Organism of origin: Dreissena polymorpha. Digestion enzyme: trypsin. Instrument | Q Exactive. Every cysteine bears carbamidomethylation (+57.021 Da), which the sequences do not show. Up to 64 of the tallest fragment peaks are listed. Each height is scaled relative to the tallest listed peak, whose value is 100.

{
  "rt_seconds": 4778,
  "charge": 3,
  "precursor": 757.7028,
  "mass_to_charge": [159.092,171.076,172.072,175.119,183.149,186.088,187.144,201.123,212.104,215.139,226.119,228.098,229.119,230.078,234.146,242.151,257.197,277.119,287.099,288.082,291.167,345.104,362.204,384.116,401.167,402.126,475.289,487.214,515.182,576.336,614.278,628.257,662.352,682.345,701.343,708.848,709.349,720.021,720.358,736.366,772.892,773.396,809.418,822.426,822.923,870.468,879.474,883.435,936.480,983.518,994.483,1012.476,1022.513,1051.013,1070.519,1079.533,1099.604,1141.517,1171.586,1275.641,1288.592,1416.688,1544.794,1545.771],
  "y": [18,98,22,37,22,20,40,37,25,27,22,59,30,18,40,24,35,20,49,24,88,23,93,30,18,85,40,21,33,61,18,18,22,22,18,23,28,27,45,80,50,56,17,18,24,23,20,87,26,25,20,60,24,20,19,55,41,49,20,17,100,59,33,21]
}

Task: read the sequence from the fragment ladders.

The precursor sits at m/z 757.7028 with charge 3+, so the neutral mass is 2270.087 Da.

y ladder from the C-terminus, baseline water + proton = 19.018:
y2 234.146: +215.128 = maybe K + S; order not shown
y3 291.167: +57.021 = G
y4 362.204: +71.037 = A
y5 475.289: +113.085 = L/I
y6 576.336: +101.047 = T
y7 736.366: +160.030 = C(+57.02)
y8 883.435: +147.069 = F
y9 1012.476: +129.041 = E
y10 1141.517: +129.041 = E
y11 1288.592: +147.075 = F
y12 1416.688: +128.096 = K
y13 1544.794: +128.106 = K
Delta mass, final y ion to intact peptide (MH+): 726.30 = unidentified residues

Here is the b series, read from the N-terminus and starting from a proton (1.007):
b 171.076: +170.069 = unidentified residues
b 228.098: +57.022 = G
b 515.182: +287.084 = unidentified residues
b 628.257: +113.075 = L/I
b 983.518: +355.261 = unidentified residues

The complement of y 1544.794 lies 99.05 from b 628.257: V

The steps fix [gap 170.069]G[gap 287.084]LVKKFEEFCTLAG[gap 215.128], where a mass stands for residues that they leave open. Each L may be isoleucine.

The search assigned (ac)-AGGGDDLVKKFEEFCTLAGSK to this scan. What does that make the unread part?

(ac)-AG accounts for the 170.069 gap (calc. 170.069).
GDD accounts for the 287.084 gap (calc. 287.075).
SK accounts for the 215.128 gap (calc. 215.127).
The peptide's calculated mass is 2270.089 Da.

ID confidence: high
Identified fragments: 234.146: y2+ +SK, 291.167: y3+ +G, 362.204: y4+ +A, 475.289: y5+ +L, 576.336: y6+ +T, 736.366: y7+ +C, 883.435: y8+ +F, 1012.476: y9+ +E, 1141.517: y10+ +E, 1288.592: y11+ +F, 1416.688: y12+ +K, 708.848: y12++, 1544.794: y13+ +K, 772.892: y13++, 822.426: y14++ +V, 936.480: y16++ +DL, 1022.513: y18++ +GD, 1051.013: y19++ +G, 1079.533: y20++ +G, 720.021: y20+++, 171.076: b2+ +(ac)-AG, 228.098: b3+ +G, 515.182: b6+ +GDD, 628.257: b7+ +L, 983.518: b10+ +VKK, 994.483: y9-H2O+, 870.468: y15-NH3++, 1070.519: y20-H2O++, 172.072: GGG internal, 187.144: TL-CO internal, 201.123: DL-CO internal, 215.139: TL internal, 229.119: DL internal, 230.078: GGD internal, 242.151: LAG internal, 257.197: KK internal, 277.119: FE internal, 287.099: GGGD internal, 288.082: GDD internal, 345.104: GGDD internal, 401.167: GDDL internal, 709.349: y12++ isotope, 720.358: y20+++ isotope, 773.396: y13++ isotope, 822.923: y14++ isotope